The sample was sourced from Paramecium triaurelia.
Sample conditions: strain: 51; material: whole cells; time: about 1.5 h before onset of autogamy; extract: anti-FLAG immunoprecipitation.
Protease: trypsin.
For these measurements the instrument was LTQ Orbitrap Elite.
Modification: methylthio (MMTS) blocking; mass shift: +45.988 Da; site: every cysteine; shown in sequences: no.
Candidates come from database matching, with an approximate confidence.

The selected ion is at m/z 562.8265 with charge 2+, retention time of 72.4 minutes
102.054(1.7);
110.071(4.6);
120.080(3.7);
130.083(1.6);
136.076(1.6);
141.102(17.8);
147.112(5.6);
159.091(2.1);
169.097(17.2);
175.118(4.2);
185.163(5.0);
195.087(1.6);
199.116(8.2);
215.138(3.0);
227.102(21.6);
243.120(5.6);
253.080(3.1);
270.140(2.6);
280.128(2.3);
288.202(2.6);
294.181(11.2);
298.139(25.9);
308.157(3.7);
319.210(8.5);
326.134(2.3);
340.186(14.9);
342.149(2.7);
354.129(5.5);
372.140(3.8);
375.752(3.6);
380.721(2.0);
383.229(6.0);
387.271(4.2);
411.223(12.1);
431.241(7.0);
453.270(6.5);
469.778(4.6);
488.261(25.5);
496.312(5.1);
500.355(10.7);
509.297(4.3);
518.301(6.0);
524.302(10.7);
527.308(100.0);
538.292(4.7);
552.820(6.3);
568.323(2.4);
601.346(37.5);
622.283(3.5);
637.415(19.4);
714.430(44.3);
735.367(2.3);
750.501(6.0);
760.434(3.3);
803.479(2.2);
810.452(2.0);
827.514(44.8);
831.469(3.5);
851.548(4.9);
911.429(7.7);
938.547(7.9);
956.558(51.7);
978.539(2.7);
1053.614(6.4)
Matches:
1. APELLLGHFK - near certain
PTMs: none; Formula: C54H85N13O13; Monoisotopic mass: 1123.6390 Da; Bonds covered: 9 of 9; Neutral mass: 1123.638 Da
Peak annotations:
147.112,y1
294.181,y2
431.241,y3
488.261,y4
601.346,y5
714.430,y6
827.514,y7
956.558,y8
1053.614,y9
527.308,y9²⁺
169.097,b2
298.139,b3
411.223,b4
524.302,b5
831.469,b8
978.539,b9
938.547,y8-H2O
469.778,y8-H2O²⁺
518.301,y9-H2O²⁺
280.128,b3-H2O
141.102,a2
383.229,a4
496.312,a5
803.479,a8
195.087,int. GH
227.102,int. PE
340.186,int. PEL
453.270,int. PELL
102.054,imm E
110.071,imm H
120.080,imm F